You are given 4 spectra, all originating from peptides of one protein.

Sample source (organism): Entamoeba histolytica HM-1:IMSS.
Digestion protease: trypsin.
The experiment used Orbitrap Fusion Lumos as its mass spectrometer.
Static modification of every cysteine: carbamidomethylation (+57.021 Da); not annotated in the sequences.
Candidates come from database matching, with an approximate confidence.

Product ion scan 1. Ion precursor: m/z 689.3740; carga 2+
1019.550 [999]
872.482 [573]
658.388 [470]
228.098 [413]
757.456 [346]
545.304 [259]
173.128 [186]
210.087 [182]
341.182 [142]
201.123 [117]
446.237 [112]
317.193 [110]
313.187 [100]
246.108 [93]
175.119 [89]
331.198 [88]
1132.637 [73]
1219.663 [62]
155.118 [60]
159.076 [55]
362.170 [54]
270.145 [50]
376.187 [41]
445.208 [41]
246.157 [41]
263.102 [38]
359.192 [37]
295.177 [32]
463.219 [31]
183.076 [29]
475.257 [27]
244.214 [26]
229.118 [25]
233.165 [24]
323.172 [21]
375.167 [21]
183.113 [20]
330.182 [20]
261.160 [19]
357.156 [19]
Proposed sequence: ASSIFDVIVEAAR
Estimated confidence: 99%
Also possible: none
Assignments: 159.076 b2+ | 173.128 int. SI-CO | 175.119 y1+ | 183.113 int. SI-H2O | 201.123 int. SI | 228.098 b3-H2O+ | 229.118 int. VE | 233.165 int. IF-CO | 246.108 b3+ | 246.157 y2+ | 261.160 int. IF | 263.102 int. FD | 317.193 y3+ | 331.198 a4+ | 341.182 b4-H2O+ | 359.192 b4+ | 362.170 int. FDV | 376.187 int. IFD | 446.237 y4+ | 463.219 int. SIFD | 475.257 int. IFDV | 545.304 y5+ | 658.388 y6+ | 757.456 y7+ | 872.482 y8+ | 1019.550 y9+ | 1132.637 y10+ | 1219.663 y11+

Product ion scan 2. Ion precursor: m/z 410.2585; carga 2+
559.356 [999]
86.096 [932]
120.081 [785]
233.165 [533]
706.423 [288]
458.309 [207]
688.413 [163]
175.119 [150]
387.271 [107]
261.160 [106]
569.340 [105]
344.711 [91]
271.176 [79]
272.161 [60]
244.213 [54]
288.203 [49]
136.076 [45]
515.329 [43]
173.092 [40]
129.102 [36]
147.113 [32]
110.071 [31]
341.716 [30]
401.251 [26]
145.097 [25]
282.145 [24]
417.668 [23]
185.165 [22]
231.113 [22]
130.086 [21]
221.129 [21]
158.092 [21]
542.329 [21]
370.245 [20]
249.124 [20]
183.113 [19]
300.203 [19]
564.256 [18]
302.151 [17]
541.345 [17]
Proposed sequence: LFTAVIR
Estimated confidence: 99%
Also possible: none
Assignments: 86.096 imm. L/I | 120.081 imm. F | 145.097 int. TA-CO | 158.092 y1-NH3+ | 173.092 int. TA | 175.119 y1+ | 221.129 int. FT-CO | 231.113 int. FT-H2O | 233.165 a2+ | 249.124 int. FT | 261.160 b2+ | 271.176 y2-NH3+ | 272.161 int. TAV | 288.203 y2+ | 344.711 y6-H2O++ | 370.245 y3-NH3+ | 387.271 y3+ | 401.251 precursor-H2O++ | 458.309 y4+ | 541.345 y5-H2O+ | 542.329 y5-NH3+ | 559.356 y5+ | 688.413 y6-H2O+ | 706.423 y6+

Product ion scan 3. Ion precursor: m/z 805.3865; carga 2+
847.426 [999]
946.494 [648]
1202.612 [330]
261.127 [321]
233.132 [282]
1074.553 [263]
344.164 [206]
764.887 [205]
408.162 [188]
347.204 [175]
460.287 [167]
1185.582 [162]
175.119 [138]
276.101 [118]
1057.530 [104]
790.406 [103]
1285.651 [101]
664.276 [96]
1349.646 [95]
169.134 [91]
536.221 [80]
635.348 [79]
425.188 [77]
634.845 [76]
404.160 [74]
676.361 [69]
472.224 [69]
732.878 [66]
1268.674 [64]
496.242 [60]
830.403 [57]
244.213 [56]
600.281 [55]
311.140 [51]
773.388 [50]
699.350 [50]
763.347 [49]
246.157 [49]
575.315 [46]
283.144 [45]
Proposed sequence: M(ox)LM(ox)QQVGNTDITAR
Estimated confidence: 99%
Also possible: none
Assignments: 175.119 y1+ | 233.132 a2+ | 246.157 y2+ | 261.127 b2+ | 276.101 int. M(ox)Q | 344.164 b3-CH4SO+ | 347.204 y3+ | 404.160 int. M(ox)QQ | 408.162 b3+ | 460.287 y4+ | 472.224 b4-CH4SO+ | 536.221 b4+ | 575.315 y5+ | 600.281 b5-CH4SO+ | 664.276 b5+ | 676.361 y6+ | 699.350 b6-CH4SO+ | 763.347 b6+ | 773.388 precursor-CH4SO++ | 790.406 y7+ | 830.403 y8-NH3+ | 847.426 y8+ | 946.494 y9+ | 1057.530 y10-NH3+ | 1074.553 y10+ | 1185.582 y11-NH3+ | 1202.612 y11+ | 1285.651 y12-CH4SO+ | 1349.646 y12+

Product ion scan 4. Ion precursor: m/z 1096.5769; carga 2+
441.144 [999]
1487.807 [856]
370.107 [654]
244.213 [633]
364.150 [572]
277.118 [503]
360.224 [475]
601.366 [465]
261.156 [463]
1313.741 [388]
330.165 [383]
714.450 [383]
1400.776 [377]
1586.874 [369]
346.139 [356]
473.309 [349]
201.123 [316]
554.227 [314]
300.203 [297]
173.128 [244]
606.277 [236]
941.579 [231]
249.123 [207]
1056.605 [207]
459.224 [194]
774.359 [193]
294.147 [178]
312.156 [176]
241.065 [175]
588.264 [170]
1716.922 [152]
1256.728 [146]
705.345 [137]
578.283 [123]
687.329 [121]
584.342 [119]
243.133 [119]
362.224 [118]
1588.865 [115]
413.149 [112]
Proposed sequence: FESLEVSSGSLDNIIQIVNK
Estimated confidence: 99%
Also possible: none
Assignments: 173.128 int. SL-CO | 201.123 int. SL | 243.133 int. LE | 249.123 a2+ | 261.156 y2+ | 277.118 b2+ | 312.156 int. ESL-H2O | 330.165 int. ESL | 346.139 b3-H2O+ | 360.224 y3+ | 364.150 b3+ | 459.224 b4-H2O+ | 473.309 y4+ | 578.283 a5+ | 584.342 y5-NH3+ | 588.264 b5-H2O+ | 601.366 y5+ | 606.277 b5+ | 687.329 b6-H2O+ | 705.345 b6+ | 714.450 y6+ | 774.359 b7-H2O+ | 941.579 y8+ | 1056.605 y9+ | 1256.728 y11+ | 1313.741 y12+ | 1400.776 y13+ | 1487.807 y14+ | 1586.874 y15+

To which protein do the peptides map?
Uncharacterized protein (EHI_167700, C4M7Z1).

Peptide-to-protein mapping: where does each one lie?
ASSIFDVIVEAAR (304-316), FESLEVSSGSLDNIIQIVNK (711-730), LFTAVIR (840-846), MLMQQVGNTDITAR (916-929).

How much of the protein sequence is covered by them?
covered=54; length=1022 residues; coverage=5%